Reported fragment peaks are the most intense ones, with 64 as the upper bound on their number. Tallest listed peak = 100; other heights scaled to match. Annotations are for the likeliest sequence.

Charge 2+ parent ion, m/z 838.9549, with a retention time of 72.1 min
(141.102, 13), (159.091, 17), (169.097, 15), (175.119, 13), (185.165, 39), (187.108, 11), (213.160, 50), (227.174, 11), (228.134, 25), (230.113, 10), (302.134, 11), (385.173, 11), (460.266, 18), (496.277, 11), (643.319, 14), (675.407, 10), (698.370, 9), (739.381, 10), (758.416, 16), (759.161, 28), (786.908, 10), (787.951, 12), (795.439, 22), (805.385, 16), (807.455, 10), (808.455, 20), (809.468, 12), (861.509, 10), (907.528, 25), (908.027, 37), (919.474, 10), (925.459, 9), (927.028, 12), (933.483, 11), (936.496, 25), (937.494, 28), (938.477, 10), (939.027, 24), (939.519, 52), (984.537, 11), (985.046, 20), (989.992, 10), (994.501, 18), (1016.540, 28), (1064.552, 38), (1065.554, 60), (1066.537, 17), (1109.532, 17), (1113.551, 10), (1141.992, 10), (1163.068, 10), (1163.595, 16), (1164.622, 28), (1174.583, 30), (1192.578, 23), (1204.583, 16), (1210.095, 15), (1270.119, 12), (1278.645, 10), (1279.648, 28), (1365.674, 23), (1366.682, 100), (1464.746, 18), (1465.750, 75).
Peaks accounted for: 159.091 immonium W, 175.119 y1, 185.165 a2, 213.160 b2, 302.134 VSD internal, 460.266 y3, 496.277 b5-H2O, 807.455 y6, 919.474 y7-NH3, 936.496 y7, 937.494 y7 M+1, 1064.552 y8, 1278.645 y10, 1365.674 y11, 1464.746 y12
Shortlist:
- VIVSDVQESFIWVR, very strong
Mods: none | Formula: C78H121N19O22 | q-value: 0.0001 | Organism: Homo sapiens | Observed mass: 1675.895 Da

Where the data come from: Species of origin: Homo sapiens. Sample conditions: strain: JVM2; material: nuclear protein extract; genotype: BioID2 only (control); treatment: doxycycline 0.1 ug/mL and biotin 50 uM; time: 24 h; extract: streptavidin pull-down of biotinylated proteins. The protein sample was treated with trypsin for digestion. How were the spectra acquired? On Orbitrap Fusion Lumos, using HCD.